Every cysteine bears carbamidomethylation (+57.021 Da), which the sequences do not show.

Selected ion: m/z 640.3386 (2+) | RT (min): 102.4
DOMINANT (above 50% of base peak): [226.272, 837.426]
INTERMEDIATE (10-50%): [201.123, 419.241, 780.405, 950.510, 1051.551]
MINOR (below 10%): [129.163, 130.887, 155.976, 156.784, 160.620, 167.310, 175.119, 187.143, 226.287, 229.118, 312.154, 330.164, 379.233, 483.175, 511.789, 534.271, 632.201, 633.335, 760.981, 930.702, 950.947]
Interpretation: EVTLGFVDLMR - very strong
Elemental formula: C57H94N14O17S | Calculated monoisotopic mass: 1278.6642 Da | Error: -1.2 ppm | Backbone bonds with an ion: 8 of 10 | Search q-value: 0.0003 | Organism: Chlamydomonas reinhardtii | Observed mass: 1278.663 Da | Residues whose order the peaks leave open: E1-V2, L9-M10
Peak identities: y(1) = 175.12 | y(3) = 419.24 | y(4) = 534.27 | y(5) = 633.34 | y(6) = 780.41 | y(7) = 837.43 | y(8) = 950.51 | y(9) = 1051.55 | b(2) = 229.12 | b(3) = 330.16 | b(3)-H2O = 312.15 | a(2) = 201.12

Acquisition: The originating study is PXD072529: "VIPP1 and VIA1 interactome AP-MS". Organisms in this study: Synechocystis sp. PCC 6803 and Chlamydomonas reinhardtii. Sample conditions: extract: co-immunoprecipitation eluate, in-gel trypsin digest. Protease used: trypsin. Fragmentation was done with HCD.